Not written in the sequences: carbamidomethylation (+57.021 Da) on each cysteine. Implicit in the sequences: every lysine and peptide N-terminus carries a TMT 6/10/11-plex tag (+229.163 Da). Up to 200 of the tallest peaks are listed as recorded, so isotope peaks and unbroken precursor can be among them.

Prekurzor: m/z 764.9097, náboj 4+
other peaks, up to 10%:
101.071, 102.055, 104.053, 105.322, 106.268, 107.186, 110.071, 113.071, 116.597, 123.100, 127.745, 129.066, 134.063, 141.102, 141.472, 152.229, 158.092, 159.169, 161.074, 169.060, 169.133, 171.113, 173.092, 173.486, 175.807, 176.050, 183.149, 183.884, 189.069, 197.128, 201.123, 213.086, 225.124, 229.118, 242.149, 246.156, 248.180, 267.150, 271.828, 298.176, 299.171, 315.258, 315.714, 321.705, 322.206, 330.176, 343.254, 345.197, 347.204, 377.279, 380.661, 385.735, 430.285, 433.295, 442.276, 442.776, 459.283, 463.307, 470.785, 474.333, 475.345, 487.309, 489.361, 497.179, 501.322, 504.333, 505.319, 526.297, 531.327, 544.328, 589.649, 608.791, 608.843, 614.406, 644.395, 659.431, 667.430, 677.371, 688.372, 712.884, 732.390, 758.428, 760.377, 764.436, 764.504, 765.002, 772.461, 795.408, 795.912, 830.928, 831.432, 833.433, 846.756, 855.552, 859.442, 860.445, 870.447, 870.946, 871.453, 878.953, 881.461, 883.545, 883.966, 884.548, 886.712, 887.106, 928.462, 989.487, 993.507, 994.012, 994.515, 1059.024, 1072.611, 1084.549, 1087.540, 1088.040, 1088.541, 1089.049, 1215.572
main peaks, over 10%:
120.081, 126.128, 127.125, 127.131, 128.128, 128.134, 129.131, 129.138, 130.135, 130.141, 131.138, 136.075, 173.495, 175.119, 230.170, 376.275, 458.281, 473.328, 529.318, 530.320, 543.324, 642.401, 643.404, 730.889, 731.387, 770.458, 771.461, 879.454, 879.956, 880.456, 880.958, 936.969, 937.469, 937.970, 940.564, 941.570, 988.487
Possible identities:
1. DLAIQLGMLDPAEKDEQGMPVTAR (confidence 99%)
Modifications: only the fixed ones; Molecular formula: C126[13C]8H224N32[15N]2O42S2; Bond coverage: 20 of 23; Precursor neutral mass: 3055.610 Da
Matched peaks: 101.071 is Q immonium, 102.055 is E immonium, 104.053 is M immonium, 126.128 is reporter, 127.125 is reporter, 127.131 is reporter, 128.128 is reporter, 128.134 is reporter, 129.131 is reporter, 129.138 is reporter, 130.135 is reporter, 130.141 is reporter, 131.138 is reporter, 158.092 is y1-NH3, 161.074 is internal-GM-CO, 169.133 is internal-PV-CO, 171.113 is internal-LG, 173.092 is internal-TA, 175.119 is y1, 189.069 is internal-GM, 197.128 is internal-PV, 201.123 is internal-VT, 213.086 is internal-DP, 229.118 is internal-LD, 230.170 is whole tag, 242.149 is internal-IQ, 246.156 is y2, 298.176 is internal-PVT, 299.171 is internal-QLG, 330.176 is y3-NH3, 345.197 is b1, 347.204 is y3, 430.285 is a2, 458.281 is b2, 459.283 is b2 iso1, 487.309 is internal-EK, 501.322 is a3, 526.297 is y5-NH3, 529.318 is b3, 530.320 is b3 iso1, 531.327 is b3 iso2, 543.324 is y5, 544.328 is y5 iso1, 614.406 is a4, 642.401 is b4, 643.404 is b4 iso1, 730.889 is y11++, 731.387 is y7, 732.390 is y7 iso1, 770.458 is b5, 771.461 is b5 iso1, 772.461 is b5 iso2, 795.408 is y12++, 795.912 is y12++ iso1, 830.928 is y13++, 831.432 is y13++ iso1, 855.552 is a6, 859.442 is y8, 860.445 is y8 iso1, 870.447 is y14-H2O++, 870.946 is y14-NH3++, 871.453 is y14-NH3++ iso1, 879.454 is y14++, 879.956 is y14++ iso1, 880.456 is y14++ iso2, 880.958 is y14++ iso3, 883.545 is b6, 884.548 is b6 iso1, 928.462 is y15-NH3++, 936.969 is y15++, 937.469 is y15++ iso1, 937.970 is y15++ iso2, 940.564 is b7, 941.570 is b7 iso1, 988.487 is y9, 989.487 is y9 iso1, 993.507 is y16++, 994.012 is y16++ iso1, 994.515 is y16++ iso2, 1059.024 is y17++, 1087.540 is y18++, 1088.040 is y18++ iso1, 1088.541 is y18++ iso2, 1089.049 is y18++ iso3

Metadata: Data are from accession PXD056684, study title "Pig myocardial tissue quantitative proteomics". Source species: Sus scrofa domesticus. Experimental condition: strain: Large White; material: myocardial tissue. Protease: trypsin. Recorded with HCD fragmentation (instrument: Orbitrap Fusion).